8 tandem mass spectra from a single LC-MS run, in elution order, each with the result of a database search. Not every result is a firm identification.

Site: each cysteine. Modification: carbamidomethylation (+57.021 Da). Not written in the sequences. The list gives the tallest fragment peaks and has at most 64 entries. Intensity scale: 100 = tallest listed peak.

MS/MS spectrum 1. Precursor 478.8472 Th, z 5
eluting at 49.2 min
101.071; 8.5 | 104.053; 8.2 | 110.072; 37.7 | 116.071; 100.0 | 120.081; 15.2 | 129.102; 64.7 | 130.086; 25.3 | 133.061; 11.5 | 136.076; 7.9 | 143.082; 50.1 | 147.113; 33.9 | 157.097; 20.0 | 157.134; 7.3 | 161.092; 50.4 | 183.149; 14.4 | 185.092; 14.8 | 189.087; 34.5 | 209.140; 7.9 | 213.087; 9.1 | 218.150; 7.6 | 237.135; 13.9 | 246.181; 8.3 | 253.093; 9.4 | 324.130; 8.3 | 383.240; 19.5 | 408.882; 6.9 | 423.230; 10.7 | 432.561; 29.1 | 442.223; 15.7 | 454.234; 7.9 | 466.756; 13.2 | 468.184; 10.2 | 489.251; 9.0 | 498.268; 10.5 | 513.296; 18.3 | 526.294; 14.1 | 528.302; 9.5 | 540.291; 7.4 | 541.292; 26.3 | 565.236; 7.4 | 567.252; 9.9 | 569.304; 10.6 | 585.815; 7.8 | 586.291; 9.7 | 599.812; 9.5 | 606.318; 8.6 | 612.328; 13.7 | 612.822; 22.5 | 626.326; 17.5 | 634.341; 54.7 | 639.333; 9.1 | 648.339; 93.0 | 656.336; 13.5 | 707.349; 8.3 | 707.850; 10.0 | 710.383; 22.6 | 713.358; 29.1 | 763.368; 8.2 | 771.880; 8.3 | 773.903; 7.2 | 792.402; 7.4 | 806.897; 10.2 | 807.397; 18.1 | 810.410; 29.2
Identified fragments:
- 147.113: y1 +K
- 246.181: y2 +V
- 383.240: y3 +H
- 498.268: y4 +D
- 569.304: y5 +A
- 656.336: y6 +S
- 713.358: y7 +G
- 810.410: y8 +P
- 454.234: y9^2+ +P
- 626.326: y17^3+
- 189.087: b2 +ST
- 129.102: y1-H2O
- 130.086: y1-NH3
- 792.402: y8-H2O
- 161.092: a2
- 324.130: int ADH
- 565.236: int PGSADH
- 710.383: int PDLLRD
- 101.071: immonium Q
- 110.072: immonium H
Proposed peptides: {"STPDLLRDQRETAPPGSADHVK": "99%"}

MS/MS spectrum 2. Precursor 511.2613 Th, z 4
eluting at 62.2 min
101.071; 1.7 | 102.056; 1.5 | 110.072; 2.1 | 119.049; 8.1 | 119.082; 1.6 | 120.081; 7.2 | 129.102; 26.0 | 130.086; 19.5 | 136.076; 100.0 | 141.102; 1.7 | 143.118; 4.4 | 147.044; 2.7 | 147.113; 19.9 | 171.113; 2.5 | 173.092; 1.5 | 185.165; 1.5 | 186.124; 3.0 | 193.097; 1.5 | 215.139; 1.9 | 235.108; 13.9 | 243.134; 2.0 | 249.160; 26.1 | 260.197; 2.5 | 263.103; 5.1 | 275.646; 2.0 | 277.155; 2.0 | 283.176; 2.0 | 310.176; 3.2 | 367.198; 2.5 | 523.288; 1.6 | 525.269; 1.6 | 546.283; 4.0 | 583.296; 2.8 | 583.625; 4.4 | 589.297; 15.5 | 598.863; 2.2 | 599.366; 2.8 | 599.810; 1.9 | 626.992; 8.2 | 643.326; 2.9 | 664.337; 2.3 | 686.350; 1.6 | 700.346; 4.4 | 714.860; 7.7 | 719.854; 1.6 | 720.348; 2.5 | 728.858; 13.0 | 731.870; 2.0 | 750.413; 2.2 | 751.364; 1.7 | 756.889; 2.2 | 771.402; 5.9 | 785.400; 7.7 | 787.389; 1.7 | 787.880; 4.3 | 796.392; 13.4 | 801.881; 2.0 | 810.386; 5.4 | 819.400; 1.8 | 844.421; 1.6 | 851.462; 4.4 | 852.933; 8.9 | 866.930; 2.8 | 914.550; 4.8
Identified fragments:
- 147.113: y1 +K
- 310.176: y2 +Y
- 367.198: y3 +G
- 546.283: y14^3+
- 589.297: y15^3+ +E
- 626.992: y16^3+ +I
- 277.155: b2 +YI
- 866.930: b15^2+
- 129.102: y1-H2O
- 130.086: y1-NH3
- 249.160: a2
- 215.139: int IE-CO
- 243.134: int IE
- 101.071: immonium Q
- 102.056: immonium E
- 136.076: immonium Y
Proposed peptides: {"YIEACARRIVQNSNGYK": "90%"}

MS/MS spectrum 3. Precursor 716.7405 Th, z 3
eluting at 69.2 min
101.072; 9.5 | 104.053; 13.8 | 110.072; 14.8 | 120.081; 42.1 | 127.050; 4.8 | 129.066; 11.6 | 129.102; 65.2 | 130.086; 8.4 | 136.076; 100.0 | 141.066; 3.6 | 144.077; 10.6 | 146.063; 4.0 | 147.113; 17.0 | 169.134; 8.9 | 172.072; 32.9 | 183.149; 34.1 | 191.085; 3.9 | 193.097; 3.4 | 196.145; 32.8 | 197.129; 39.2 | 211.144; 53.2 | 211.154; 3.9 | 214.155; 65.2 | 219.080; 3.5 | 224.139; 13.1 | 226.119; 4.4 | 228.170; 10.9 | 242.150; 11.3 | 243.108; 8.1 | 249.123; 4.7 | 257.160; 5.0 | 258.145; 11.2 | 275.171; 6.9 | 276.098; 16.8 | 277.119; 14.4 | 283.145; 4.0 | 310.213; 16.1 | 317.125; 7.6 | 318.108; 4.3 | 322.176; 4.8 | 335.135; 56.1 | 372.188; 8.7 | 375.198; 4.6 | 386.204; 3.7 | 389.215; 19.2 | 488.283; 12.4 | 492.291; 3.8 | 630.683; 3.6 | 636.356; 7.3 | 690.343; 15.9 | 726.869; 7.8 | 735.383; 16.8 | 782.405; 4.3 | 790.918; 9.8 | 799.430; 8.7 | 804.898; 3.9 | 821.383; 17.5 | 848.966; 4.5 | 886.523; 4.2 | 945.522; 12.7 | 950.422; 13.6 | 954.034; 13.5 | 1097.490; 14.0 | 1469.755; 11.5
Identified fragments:
- 147.113: y1 +K
- 375.198: y3 +NN
- 1469.755: y12
- 735.383: y12^2+
- 799.430: y13^2+ +K
- 848.966: y14^2+ +V
- 954.034: y16^2+ +PL
- 636.356: y16^3+
- 242.150: b2 +QL
- 129.102: y1-H2O
- 130.086: y1-NH3
- 726.869: y12-NH3^2+
- 790.918: y13-NH3^2+
- 945.522: y16-NH3^2+
- 224.139: b2-H2O
- 322.176: b3-NH3
- 101.072: a1
- 214.155: a2
- 310.213: int PLV
- 110.072: immonium H
- 136.076: immonium Y
Proposed peptides: {"QLPLVKPYLRSVQNHNNK": "90%"}
Looks chimeric with: NGYFEMSDVNQK, charge 2, m/z 716.32; its peaks: b2 172.072, y2 275.171, b3 335.135, y3 389.215, y4 488.283, y6 690.343, y7 821.383, y8 950.422, y9 1097.490

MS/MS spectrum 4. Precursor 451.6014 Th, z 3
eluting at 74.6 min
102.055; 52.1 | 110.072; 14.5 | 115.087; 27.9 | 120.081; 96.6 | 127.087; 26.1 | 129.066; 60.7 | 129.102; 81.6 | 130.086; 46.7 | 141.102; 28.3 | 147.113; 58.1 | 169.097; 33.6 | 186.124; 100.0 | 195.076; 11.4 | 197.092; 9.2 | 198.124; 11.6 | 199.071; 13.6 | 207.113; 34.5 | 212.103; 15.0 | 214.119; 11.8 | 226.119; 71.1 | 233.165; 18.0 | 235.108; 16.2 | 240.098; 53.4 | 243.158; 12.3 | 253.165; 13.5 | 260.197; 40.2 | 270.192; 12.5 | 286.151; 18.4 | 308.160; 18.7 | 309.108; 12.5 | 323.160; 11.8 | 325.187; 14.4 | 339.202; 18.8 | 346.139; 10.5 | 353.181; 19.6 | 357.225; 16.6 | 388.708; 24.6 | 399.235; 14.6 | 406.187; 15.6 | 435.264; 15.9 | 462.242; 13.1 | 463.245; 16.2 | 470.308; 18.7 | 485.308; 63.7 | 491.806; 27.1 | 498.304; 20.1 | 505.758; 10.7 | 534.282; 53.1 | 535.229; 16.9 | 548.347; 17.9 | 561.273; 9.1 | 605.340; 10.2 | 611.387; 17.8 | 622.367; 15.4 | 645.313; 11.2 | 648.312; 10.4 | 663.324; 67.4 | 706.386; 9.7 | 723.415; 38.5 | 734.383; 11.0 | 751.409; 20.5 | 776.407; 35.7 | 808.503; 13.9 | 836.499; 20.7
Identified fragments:
- 147.113: y1 +K
- 260.197: y2 +L
- 485.308: y4 +PQ
- 243.158: y4^2+
- 435.264: y7^2+ +REV
- 491.806: y8^2+ +L
- 548.347: y9^2+ +I
- 129.102: y1-H2O
- 130.086: y1-NH3
- 240.098: b2-H2O
- 353.181: b3-H2O
- 622.367: b5-H2O
- 751.409: b6-H2O
- 102.055: a1
- 325.187: int VPQ
- 339.202: int PQL
- 399.235: int LRE
- 498.304: int LREV
Proposed peptides: {"EQILREVPQLK": "98%"}
Looks chimeric with: NVESFLEACRK, charge 3, m/z 451.56; its peaks: b2 214.119, y3 463.245, y4 534.282, y5 663.324, y6 776.407

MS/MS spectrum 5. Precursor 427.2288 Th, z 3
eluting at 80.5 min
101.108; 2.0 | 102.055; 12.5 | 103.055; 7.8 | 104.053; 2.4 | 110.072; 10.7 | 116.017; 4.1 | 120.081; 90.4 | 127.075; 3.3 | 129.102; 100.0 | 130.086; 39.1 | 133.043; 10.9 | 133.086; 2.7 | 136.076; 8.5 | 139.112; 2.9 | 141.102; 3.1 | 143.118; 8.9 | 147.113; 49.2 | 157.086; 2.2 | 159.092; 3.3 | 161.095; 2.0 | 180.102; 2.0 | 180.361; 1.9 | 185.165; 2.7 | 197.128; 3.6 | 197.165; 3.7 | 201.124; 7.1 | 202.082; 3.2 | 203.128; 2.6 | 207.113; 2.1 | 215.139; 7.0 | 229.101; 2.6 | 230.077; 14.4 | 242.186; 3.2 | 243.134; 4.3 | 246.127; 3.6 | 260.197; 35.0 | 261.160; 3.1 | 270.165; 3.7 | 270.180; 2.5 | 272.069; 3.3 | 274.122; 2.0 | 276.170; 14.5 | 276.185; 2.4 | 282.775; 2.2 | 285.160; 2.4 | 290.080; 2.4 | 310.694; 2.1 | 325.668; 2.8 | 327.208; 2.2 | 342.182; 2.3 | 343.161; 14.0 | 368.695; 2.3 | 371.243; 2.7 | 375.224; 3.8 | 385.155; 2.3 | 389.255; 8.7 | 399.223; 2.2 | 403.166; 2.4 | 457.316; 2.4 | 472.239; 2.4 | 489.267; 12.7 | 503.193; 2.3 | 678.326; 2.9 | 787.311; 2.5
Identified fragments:
- 147.113: y1 +K
- 260.197: y2 +I
- 375.224: y3 +D
- 489.267: y4 +N
- 276.170: b2 +FK
- 389.255: b3 +I
- 678.326: b5 +EC
- 129.102: y1-H2O
- 130.086: y1-NH3
- 242.186: y2-H2O
- 472.239: y4-NH3
- 371.243: b3-H2O
- 202.082: int ND-CO
- 215.139: int IE-CO
- 230.077: int ND
- 243.134: int IE
- 246.127: int CL-CO
- 272.069: int EC-H2O
- 274.122: int CL
- 290.080: int EC
- 343.161: int LND
- 385.155: int IEC-H2O
- 403.166: int IEC
- 503.193: int CLND
- 101.108: immonium K
- 102.055: immonium E
- 120.081: immonium F
- 133.043: immonium C(cam)
Proposed peptides: {"FKIECLNDIK": "98%"}

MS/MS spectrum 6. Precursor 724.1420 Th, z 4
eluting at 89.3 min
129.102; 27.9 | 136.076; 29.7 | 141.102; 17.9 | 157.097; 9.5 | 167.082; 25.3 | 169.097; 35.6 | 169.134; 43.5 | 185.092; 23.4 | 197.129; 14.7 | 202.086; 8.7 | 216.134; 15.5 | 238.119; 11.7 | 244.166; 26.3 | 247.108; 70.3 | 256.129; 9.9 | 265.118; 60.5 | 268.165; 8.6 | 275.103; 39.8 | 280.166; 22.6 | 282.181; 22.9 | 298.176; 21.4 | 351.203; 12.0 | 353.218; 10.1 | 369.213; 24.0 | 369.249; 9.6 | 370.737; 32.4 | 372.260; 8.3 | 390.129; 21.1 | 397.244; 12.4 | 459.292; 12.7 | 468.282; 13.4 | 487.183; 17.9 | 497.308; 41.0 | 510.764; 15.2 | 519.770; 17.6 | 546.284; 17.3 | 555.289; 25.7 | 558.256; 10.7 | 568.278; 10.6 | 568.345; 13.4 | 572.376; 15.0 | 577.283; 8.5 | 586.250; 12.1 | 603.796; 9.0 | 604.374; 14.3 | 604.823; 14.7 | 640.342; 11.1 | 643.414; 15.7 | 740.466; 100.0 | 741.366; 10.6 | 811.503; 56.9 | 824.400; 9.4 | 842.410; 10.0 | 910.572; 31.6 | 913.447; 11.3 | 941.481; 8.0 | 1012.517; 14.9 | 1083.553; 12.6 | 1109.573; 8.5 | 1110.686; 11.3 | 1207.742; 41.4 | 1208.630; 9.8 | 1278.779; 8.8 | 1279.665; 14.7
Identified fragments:
- 244.166: y2 +PK
- 372.260: y3 +K
- 459.292: y4 +S
- 572.376: y5 +L
- 643.414: y6 +A
- 740.466: y7 +P
- 370.737: y7^2+
- 811.503: y8 +A
- 910.572: y9 +V
- 1110.686: y11 +SL
- 1207.742: y12 +P
- 604.374: y12^2+
- 1278.779: y13 +A
- 129.102: y1-H2O
- 275.103: b2-H2O
- 390.129: b3-H2O
- 487.183: b4-H2O
- 586.250: b5-H2O
- 265.118: a2
- 141.102: int AP-CO
- 157.097: int PS-CO
- 167.082: int PS-H2O
- 169.097: int AP
- 169.134: int PV-CO
- 185.092: int PS
- 197.129: int PV
- 216.134: int SK
- 238.119: int APS-H2O
- 256.129: int APS
- 268.165: int PVA
- 280.166: int PSL-H2O
- 282.181: int PAL
- 298.176: int PSL
- 353.218: int APAL
- 369.213: int APSL
- 397.244: int PSLV
- 468.282: int PSLVA
- 497.308: int PALSK
- 136.076: immonium Y
Proposed peptides: {"EYDPVAARQGQETAVAPSLVAPALSKPK": "90%"}

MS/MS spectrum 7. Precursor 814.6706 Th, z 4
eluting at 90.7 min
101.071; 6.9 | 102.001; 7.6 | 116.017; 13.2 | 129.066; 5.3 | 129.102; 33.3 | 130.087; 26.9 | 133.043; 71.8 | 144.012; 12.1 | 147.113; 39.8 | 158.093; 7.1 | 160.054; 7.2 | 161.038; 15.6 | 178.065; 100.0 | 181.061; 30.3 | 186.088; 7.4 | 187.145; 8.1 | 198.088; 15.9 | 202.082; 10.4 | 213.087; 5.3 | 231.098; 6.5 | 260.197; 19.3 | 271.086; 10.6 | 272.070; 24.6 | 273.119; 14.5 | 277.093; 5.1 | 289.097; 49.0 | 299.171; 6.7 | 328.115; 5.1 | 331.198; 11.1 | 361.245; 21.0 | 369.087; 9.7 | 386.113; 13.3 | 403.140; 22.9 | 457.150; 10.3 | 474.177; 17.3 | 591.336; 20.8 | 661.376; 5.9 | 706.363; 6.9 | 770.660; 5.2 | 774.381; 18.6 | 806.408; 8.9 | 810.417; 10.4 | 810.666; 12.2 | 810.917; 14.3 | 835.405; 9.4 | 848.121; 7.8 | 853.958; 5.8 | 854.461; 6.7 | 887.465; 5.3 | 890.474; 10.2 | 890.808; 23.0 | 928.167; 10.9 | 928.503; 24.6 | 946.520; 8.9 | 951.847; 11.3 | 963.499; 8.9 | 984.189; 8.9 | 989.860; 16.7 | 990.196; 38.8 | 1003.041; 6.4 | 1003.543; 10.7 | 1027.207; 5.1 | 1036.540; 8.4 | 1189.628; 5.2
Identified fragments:
- 147.113: y1 +K
- 260.197: y2 +I
- 361.245: y3 +T
- 591.336: y5 +TE
- 706.363: y6 +D
- 835.405: y7 +E
- 963.499: y8 +K
- 890.474: y23^3+
- 928.167: y24^3+ +L
- 951.847: y25^3+ +A
- 989.860: y26^3+ +N
- 289.097: b2 +CQ
- 403.140: b3 +N
- 474.177: b4 +A
- 129.102: y1-H2O
- 130.087: y1-NH3
- 271.086: b2-H2O
- 272.070: b2-NH3
- 386.113: b3-NH3
- 457.150: b4-NH3
- 133.043: a1
- 810.417: precursor-NH3^4+
- 158.093: int NA-CO
- 186.088: int NA
- 213.087: int TE-H2O
- 231.098: int TE
- 299.171: int NAL
- 101.071: immonium Q
- 810.666: precursor-NH3^4+ M+1
- 810.917: precursor-NH3^4+ M+2
- 890.808: y23^3+ M+1
- 928.503: y24^3+ M+1
- 990.196: y26^3+ M+1
Proposed peptides: {"CQNALQQVVARQGRPVVICDKEDTETIK": "90%"}
Looks chimeric with: SNAVQELLPSCVPSK, charge 2, m/z 814.92; its peaks: b2 202.082, b3 273.119, y3 331.198, y7 774.381, y8 887.465

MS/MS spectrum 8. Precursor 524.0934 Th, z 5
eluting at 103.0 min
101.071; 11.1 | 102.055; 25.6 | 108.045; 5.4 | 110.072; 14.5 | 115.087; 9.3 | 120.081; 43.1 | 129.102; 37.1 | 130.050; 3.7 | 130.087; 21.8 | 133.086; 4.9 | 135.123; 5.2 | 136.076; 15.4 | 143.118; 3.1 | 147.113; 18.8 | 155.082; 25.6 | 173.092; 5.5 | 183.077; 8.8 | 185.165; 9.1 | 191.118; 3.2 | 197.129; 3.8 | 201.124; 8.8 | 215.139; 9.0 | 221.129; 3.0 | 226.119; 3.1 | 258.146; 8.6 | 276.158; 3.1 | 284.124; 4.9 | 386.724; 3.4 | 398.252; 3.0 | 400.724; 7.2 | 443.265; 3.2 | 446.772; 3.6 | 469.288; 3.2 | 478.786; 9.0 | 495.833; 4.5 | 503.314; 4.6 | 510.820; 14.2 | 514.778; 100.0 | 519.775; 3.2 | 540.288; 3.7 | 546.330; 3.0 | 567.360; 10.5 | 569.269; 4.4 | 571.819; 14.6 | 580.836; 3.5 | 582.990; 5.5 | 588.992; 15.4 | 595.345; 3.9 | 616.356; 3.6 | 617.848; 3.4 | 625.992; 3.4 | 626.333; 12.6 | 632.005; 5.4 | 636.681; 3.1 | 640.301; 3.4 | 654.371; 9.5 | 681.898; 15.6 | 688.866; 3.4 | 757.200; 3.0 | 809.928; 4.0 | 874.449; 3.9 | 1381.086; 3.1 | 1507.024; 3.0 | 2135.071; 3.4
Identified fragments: no assignments
Proposed peptides: not identified

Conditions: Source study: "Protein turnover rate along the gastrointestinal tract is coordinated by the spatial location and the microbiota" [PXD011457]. Taxonomy: Mus musculus. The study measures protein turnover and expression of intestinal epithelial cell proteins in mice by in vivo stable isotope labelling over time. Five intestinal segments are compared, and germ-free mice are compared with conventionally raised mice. Epithelial cells were lysed in boiling SDS buffer, digested with LysC by FASP and fractionated by SAX into pH fractions. Mucus samples were prepared by FASP with guanidinium chloride. Analysis was by nanoLC-MS/MS on a Q Exactive. MS2 fragmentation method: HCD.